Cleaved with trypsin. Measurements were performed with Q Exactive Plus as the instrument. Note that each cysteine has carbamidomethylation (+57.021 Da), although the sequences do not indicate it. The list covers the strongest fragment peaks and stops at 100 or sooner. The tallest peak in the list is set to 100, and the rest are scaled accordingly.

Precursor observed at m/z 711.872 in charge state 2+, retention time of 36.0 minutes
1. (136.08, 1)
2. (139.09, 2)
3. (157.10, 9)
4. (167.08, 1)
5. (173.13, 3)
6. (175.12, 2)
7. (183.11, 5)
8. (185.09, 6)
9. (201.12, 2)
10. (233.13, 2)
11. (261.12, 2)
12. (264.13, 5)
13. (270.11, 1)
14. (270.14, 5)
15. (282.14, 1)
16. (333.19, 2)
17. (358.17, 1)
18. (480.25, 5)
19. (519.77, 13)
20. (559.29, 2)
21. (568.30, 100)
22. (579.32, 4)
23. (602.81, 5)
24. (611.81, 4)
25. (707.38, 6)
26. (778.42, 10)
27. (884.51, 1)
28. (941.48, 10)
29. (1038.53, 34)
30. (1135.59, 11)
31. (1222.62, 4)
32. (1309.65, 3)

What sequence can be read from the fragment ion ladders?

Neutral mass 1421.729 Da (precursor m/z 711.872, 2+).

y series, read from the C-terminus, starting from water plus a proton (19.018):
y1 175.12: +156.10 = R
y3 333.19: +158.07 = a gap (could be A + S, or G + T, in either order)
y4 480.25: +147.06 = F
y5 579.32: +99.07 = V
y6 707.38: +128.06 = Q
y7 778.42: +71.04 = A
y8 941.48: +163.06 = Y
y9 1038.53: +97.05 = P
y10 1135.59: +97.06 = P
y11 1222.62: +87.03 = S
y12 1309.65: +87.03 = S
Going from the last y ion to the whole peptide (MH+): 113.09 = L/I

These singly charged ions give only part of the sequence: LSSPPYAQVF(158.07 Da)R. Each L may be isoleucine.

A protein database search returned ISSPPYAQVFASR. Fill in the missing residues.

158.07: AS, 158.069 by calculation
The peptide's calculated mass is 1421.730 Da.

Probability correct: 99%
Fragment matches:
136.08: imm. Y
157.10: SP-CO internal
167.08: SP-H2O internal
173.13: a2
175.12: y1
183.11: b2-H2O
185.09: SP internal
201.12: b2
233.13: PY-CO internal
261.12: PY internal
264.13: SPP-H2O internal
270.14: b3-H2O
282.14: SPP internal
333.19: y3
358.17: PPY internal
480.25: y4
519.77: y9++
559.29: y10-H2O++
568.30: y10++
579.32: y5
602.81: y11-H2O++
611.81: y11++
707.38: y6
778.42: y7
941.48: y8
1038.53: y9
1135.59: y10
1222.62: y11
1309.65: y12